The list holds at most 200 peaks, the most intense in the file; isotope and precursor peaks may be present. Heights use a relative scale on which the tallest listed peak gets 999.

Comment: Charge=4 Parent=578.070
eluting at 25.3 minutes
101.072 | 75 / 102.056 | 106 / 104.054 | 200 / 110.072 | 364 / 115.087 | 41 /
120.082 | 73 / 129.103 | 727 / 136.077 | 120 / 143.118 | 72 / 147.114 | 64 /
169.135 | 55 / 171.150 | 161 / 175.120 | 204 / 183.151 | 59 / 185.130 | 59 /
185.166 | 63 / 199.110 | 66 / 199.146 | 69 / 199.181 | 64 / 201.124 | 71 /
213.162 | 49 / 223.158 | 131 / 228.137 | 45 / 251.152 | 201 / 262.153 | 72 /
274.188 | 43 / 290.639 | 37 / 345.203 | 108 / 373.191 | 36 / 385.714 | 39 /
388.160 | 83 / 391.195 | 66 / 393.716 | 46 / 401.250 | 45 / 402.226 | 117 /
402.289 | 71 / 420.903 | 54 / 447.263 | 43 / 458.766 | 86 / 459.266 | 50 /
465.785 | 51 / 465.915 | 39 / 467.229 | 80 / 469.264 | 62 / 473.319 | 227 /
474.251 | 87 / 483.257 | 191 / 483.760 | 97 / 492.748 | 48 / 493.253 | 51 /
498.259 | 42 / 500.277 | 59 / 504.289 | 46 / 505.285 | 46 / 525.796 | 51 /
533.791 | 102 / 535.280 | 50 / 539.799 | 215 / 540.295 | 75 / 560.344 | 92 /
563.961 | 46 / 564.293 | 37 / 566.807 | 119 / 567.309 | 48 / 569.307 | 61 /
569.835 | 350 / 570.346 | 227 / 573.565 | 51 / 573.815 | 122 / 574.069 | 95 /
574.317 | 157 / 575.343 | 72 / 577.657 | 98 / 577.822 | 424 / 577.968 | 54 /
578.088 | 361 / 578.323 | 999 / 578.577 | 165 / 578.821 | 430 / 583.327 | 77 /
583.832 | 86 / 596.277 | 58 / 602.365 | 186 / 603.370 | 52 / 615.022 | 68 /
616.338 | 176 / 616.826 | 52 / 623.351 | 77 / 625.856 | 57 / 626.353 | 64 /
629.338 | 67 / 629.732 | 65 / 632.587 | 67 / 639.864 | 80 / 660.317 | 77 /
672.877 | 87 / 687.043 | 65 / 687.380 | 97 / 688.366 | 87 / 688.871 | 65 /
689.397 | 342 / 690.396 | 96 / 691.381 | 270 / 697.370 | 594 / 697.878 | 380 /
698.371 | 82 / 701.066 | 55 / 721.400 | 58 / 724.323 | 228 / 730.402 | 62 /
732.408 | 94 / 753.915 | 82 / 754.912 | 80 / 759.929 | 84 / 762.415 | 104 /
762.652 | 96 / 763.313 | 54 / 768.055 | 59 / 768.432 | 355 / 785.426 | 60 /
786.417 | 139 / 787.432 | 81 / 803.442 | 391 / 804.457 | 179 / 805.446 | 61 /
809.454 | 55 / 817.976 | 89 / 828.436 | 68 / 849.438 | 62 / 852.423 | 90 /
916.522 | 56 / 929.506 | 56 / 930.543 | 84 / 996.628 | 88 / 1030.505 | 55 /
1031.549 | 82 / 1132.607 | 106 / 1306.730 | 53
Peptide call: HLTDEGAKLIVTDINSEAVKR
How sure: very high
Molecular formula: C99H169N29O34
Intensity explained: 42%
Cleavages seen: 16 of 20
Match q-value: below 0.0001
Measured neutral mass: 2308.251 Da
Order not shown by the fragments: H1-L2, T3-D4, G6-A7, V19-K20
Annotated peaks: y1 +R 175.12 | y3 +VK 402.29 | y4 +A 473.32 | y5 +E 602.37 | y6 +S 689.40 | y6²⁺ 345.20 | y7 +N 803.44 | y7²⁺ 402.23 | y8 +I 916.52 | y8²⁺ 458.77 | y9 +D 1031.55 | y10 +T 1132.61 | y10²⁺ 566.81 | y11²⁺ +V 616.34 | y12²⁺ +I 672.88 | y17³⁺ 615.02 | y19³⁺ +TD 687.04 | b2 +HL 251.15 | b4 +TD 467.23 | b5 +E 596.28 | b7 +GA 724.32 | b8 +K 852.42 | b9²⁺ +L 483.26 | b10²⁺ +I 539.80 | b12²⁺ +VT 639.86 | b13²⁺ +D 697.37 | b14²⁺ +I 753.92 | y7-H2O 785.43 | y7-NH3 786.42 | y7-NH3²⁺ 393.72 | b9-H2O²⁺ 474.25 | b13-H2O²⁺ 688.37 | a2 223.16 | p-H2O⁴⁺ 573.57 | p-NH3⁴⁺ 573.82 | internal-IV-CO 185.17 | internal-VT 201.12 | internal-IV 213.16 | internal-IN 228.14 | immonium E 102.06 | immonium H 110.07 | y8²⁺ isotope 459.27 | b9²⁺ isotope 483.76 | y10²⁺ isotope 567.31 | p-NH3⁴⁺ isotope 574.07 | p-NH3⁴⁺ 2nd isotope 574.32 | y5 isotope 603.37 | y19³⁺ isotope 687.38 | b13-H2O²⁺ isotope 688.87 | y6 isotope 690.40 | b13²⁺ isotope 697.88
Apparently also in the isolation window: VVTKFINQIMLDGKK, 3+, precursor 578.67. Ions: y1 147.11 | b2 199.15 | y5 560.34 | y6 691.38 | b8 930.54 | y11 1306.73

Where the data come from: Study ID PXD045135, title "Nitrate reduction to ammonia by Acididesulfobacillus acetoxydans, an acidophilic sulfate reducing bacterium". Sample origin: Acididesulfobacillus acetoxydans. Acididesulfobacillus acetoxydans, an acidophilic sulfate reducer, was grown with nitrate or sulfate as electron acceptor to find enzymes of dissimilatory nitrate reduction to ammonium. Comparative proteomics of four biological replicates per condition was performed. Digested with trypsin. The mass spectrometer used was Orbitrap Exploris 480, with HCD as the fragmentation method.